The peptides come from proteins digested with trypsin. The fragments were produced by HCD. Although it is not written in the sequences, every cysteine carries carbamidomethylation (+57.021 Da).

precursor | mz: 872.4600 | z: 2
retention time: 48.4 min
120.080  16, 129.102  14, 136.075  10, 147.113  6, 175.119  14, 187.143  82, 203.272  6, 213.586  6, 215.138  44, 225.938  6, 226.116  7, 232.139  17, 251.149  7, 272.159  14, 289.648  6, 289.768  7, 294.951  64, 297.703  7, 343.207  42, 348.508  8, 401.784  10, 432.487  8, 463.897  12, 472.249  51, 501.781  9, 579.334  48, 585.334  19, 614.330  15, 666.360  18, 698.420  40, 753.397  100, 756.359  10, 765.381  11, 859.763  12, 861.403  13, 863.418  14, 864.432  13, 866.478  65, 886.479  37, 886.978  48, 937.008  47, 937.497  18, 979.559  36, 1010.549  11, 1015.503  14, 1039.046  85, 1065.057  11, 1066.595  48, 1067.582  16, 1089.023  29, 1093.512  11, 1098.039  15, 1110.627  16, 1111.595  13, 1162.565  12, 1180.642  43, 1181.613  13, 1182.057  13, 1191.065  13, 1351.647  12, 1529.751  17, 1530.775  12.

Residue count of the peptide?
A total of 16 residues.

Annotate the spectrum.
immonium F 120.08, y1 175.12, a2 187.14, b2 215.14, y2 232.14, y5 579.33, y6 666.36, y7 753.40, y14^2 765.38, b8-NH3 861.40, y8 866.48, y9 979.56, y10 1066.60, y11 1180.64, y14 1529.75

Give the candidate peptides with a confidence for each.
TLSDFNSLISSPHLGR [strong]

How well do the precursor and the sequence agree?
The calculated m/z equals 872.4549; accordingly, the error equals +5.9 ppm.